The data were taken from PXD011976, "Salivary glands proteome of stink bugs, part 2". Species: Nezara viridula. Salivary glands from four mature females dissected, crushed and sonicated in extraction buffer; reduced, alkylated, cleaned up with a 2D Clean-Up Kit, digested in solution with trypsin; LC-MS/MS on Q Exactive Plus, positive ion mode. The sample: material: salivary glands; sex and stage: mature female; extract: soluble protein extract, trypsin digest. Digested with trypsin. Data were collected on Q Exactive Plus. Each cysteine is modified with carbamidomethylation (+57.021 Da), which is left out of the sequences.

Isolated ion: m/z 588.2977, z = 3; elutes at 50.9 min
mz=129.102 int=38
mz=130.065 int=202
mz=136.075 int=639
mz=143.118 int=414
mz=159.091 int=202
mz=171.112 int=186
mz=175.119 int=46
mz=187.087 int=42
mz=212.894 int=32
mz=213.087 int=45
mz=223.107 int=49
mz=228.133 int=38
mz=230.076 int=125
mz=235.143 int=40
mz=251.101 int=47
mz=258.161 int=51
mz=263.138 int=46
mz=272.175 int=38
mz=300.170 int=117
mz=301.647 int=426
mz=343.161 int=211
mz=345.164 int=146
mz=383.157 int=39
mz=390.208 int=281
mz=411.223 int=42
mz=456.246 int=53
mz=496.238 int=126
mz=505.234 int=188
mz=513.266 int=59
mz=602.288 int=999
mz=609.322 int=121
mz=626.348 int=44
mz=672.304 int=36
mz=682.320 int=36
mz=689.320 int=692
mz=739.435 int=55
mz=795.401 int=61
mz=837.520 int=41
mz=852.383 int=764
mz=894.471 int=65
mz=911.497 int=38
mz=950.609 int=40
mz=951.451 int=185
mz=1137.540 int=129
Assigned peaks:
175.119 → y(1)+
390.208 → y(3)+
505.234 → y(4)+
602.288 → y(5)+
301.647 → y(5)++
689.320 → y(6)+
345.164 → y(6)++
852.383 → y(7)+
951.451 → y(8)+
1137.540 → y(9)+
171.112 → b(2)+
513.266 → b(5)+
626.348 → b(6)+
911.497 → b(8)+
383.157 → b(4)-NH3+
496.238 → b(5)-NH3+
609.322 → b(6)-NH3+
795.401 → b(7)-NH3+
894.471 → b(8)-NH3+
143.118 → a(2)+
213.087 → int(PD)
223.107 → int(YS-CO)
228.133 → int(NL)
230.076 → int(DN)
235.143 → int(VY-CO)
251.101 → int(YS)
263.138 → int(VY)
272.175 → int(LW-CO)
300.170 → int(LW)
343.161 → int(LDN)
456.246 → int(LDNL)
136.075 → immonium Y
159.091 → immonium W
Assignment: GLDNLLWVYSPDQSR
P(correct): 0.65
Other contenders: GLDNILWVYSPDQSR, probability 0.35
The I/L forms fit the peaks equally well.
Neutral mass: 1761.871 Da